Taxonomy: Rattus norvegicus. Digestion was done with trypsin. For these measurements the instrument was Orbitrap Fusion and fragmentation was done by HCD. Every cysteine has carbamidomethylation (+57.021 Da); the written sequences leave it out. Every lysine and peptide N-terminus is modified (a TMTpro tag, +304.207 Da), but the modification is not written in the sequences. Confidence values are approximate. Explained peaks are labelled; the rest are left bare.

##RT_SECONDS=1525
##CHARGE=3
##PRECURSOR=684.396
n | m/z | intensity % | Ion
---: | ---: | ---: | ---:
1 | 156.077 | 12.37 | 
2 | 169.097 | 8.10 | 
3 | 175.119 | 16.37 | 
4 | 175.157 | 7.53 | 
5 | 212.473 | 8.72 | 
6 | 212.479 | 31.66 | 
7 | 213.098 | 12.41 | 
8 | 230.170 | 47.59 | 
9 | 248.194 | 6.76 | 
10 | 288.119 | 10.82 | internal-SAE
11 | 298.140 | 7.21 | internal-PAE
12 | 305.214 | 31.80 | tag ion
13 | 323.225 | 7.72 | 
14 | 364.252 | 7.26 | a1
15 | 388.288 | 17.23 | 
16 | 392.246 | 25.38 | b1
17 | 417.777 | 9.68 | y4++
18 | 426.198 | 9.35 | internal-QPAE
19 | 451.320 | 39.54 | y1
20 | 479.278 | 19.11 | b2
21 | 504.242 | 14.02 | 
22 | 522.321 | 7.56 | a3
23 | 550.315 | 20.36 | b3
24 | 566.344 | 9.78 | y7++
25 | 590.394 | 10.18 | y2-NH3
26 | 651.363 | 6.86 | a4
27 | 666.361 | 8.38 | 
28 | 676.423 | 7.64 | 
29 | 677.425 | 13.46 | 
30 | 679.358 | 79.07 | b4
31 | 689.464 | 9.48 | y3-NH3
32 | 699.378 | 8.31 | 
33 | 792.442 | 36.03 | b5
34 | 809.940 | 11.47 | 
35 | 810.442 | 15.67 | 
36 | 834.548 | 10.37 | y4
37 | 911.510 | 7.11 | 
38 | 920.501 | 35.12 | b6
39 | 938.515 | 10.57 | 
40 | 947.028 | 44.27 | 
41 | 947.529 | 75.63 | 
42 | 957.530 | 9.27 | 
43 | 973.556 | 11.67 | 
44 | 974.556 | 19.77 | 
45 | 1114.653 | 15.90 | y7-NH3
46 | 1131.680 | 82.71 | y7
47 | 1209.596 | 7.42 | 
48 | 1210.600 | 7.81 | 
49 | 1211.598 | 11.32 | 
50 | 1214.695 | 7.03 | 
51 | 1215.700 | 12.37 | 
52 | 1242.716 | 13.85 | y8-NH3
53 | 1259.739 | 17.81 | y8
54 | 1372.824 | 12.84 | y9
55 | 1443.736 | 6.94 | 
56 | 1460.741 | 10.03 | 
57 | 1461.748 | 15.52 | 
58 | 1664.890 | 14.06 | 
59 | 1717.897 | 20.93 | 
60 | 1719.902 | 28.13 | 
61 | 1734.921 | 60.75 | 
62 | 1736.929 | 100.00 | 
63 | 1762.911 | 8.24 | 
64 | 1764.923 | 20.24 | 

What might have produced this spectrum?
SSAEIQPAEQVRK
Est. probability: 99%

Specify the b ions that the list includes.
b1, b2, b3, b4, b5 and b6.

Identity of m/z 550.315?
The peak at m/z 550.315 is the ion b3, which here means the first 3 residues (SSA), charge 1+.

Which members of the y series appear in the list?
y1, y4, y7, y8 and y9.